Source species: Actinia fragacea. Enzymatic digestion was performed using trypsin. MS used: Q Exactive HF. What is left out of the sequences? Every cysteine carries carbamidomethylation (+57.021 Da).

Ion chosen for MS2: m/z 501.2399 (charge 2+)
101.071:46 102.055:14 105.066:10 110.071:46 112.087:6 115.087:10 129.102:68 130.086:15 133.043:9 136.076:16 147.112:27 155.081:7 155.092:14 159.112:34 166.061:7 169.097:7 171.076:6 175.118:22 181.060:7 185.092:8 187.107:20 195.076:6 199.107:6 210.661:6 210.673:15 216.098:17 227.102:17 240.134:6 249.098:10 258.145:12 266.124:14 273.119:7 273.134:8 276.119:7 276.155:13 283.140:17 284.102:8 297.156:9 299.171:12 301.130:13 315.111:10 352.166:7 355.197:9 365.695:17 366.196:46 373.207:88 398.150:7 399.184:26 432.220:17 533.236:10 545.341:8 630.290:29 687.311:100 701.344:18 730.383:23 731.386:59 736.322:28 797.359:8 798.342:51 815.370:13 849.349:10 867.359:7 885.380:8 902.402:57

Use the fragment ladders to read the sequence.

Neutral mass 1000.465 Da (precursor m/z 501.2399, 2+).

y ions: C-terminus first, starting mass water plus a proton (19.018):
y1 147.112: +128.094 = K
y2 276.155: +129.043 = E
y3 373.207: +97.052 = P
y4 533.236: +160.029 = C(+57.02)
y5 630.290: +97.054 = P
y6 687.311: +57.021 = G
y7 815.370: +128.059 = Q
y8 902.402: +87.032 = S
From the end of the y ladder to the whole peptide (MH+): 99.07 = V

The match is VSQGPCPEK (calculated mass 1000.465 Da).

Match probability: 0.99
Interpreted peaks: y1 = 147.112 | y2 = 276.155 | y3 = 373.207 | y4 = 533.236 | y5 = 630.290 | y6 = 687.311 | y7 = 815.370 | y8 = 902.402 | b2 = 187.107 | y1-H2O = 129.102 | y1-NH3 = 130.086 | y2-H2O = 258.145 | y3-H2O = 355.197 | y7-H2O = 797.359 | y7-NH3 = 798.342 | y7-H2O²⁺ = 399.184 | y8-NH3 = 885.380 | b2-H2O = 169.097 | b3-H2O = 297.156 | a2 = 159.112 | int GP = 155.081 | int PE-CO = 199.107 | int SQ = 216.098 | int PE = 227.102 | int SQG = 273.119 | int QGP = 283.140 | int GPC = 315.111 | imm(Q) = 101.071 | imm(E) = 102.055 | imm(C(cam)) = 133.043